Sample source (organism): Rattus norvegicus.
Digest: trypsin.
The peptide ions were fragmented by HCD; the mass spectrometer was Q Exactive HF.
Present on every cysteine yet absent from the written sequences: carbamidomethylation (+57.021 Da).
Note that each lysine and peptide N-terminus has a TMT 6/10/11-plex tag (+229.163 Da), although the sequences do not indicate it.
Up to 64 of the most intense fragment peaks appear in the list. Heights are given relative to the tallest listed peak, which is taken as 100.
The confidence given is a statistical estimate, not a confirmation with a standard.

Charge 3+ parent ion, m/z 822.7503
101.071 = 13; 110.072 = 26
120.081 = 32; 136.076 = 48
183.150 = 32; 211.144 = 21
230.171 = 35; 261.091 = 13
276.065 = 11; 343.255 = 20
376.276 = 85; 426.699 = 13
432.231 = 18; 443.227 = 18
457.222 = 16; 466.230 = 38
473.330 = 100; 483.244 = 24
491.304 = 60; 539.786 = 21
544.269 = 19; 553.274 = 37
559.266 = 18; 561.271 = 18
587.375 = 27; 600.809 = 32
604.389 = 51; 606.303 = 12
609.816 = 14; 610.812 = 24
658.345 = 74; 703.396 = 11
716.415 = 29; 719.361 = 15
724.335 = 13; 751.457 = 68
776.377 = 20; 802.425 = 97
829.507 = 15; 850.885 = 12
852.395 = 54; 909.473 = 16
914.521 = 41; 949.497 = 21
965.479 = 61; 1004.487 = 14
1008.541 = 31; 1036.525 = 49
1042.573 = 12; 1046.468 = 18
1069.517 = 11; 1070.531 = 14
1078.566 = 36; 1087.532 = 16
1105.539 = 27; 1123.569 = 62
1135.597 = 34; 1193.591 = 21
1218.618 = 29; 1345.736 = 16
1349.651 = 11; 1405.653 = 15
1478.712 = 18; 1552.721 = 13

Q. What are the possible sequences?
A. SN[Deamidated]EYQLIDCAQYFLDK (prob. 98%)

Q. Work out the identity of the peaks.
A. y1 +K 376.276, y2 +D 491.304, y3 +L 604.389, y4 +F 751.457, y5 +Y 914.521, y6 +Q 1042.573, b2 +SN[Deamidated] 432.231, b3 +E 561.271, b4 +Y 724.335, b5 +Q 852.395, b6 +L 965.479, b7 +I 1078.566, b8 +D 1193.591, b11 +CAQ 1552.721, imm(Q) 101.071, imm(F) 120.081, imm(Y) 136.076, intact tag 230.171

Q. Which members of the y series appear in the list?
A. y1, y2, y3, y4, y5 and y6.

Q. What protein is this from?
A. Guanine nucleotide-binding protein G(s) subunit alpha isoforms XLas (Gnas, Q63803), residues 916 to 931; the same sequence is also encoded elsewhere (other genes: 2).

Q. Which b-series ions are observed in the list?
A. b2, b3, b4, b5, b6, b7, b8 and b11.